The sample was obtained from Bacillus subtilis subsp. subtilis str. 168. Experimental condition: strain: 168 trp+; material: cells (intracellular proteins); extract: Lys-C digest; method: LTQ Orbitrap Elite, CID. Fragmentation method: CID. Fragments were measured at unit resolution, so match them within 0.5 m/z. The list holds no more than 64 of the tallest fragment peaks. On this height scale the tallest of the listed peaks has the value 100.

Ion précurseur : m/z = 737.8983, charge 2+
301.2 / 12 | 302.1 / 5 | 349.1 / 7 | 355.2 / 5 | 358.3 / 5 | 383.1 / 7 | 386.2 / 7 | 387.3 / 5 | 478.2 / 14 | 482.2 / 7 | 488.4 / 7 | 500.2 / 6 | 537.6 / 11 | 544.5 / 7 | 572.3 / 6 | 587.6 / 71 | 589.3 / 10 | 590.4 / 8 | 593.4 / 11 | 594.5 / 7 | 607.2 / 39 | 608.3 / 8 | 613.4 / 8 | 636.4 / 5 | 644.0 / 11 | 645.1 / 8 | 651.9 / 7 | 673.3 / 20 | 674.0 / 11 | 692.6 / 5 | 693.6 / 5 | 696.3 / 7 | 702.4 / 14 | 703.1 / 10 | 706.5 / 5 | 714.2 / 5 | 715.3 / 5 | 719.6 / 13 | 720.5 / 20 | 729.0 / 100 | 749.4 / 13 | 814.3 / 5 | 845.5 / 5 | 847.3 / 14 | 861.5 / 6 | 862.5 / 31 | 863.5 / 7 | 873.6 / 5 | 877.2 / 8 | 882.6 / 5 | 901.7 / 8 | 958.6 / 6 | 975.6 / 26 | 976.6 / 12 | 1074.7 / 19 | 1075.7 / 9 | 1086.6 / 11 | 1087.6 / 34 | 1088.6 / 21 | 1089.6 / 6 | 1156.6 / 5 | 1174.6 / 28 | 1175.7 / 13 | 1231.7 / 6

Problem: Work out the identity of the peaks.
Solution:
mz,ion
301.2,y3 +GPK
593.4,y5 +YE
749.4,y6 +R
862.5,y7 +I
975.6,y8 +I
488.4,y8 2+
1074.7,y9 +V
587.6,y10 2+ +V
673.3,y12 2+ +GD
302.1,b3 +EGD
500.2,b5 +VV
613.4,b6 +I
882.6,b8 +IR
1174.6,b10 +YE
1231.7,b11 +G
845.5,y7-NH3
958.6,y8-NH3
383.1,b4-H2O
482.2,b5-H2O
729.0,prec-H2O 2+
863.5,y7 13C
976.6,y8 13C
1075.7,y9 13C
1175.7,b10 13C

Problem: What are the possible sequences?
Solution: EGDVVIIRYEGPK
ID confidence: 99%

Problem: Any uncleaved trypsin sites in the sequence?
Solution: Number missed: 1, directly after R8.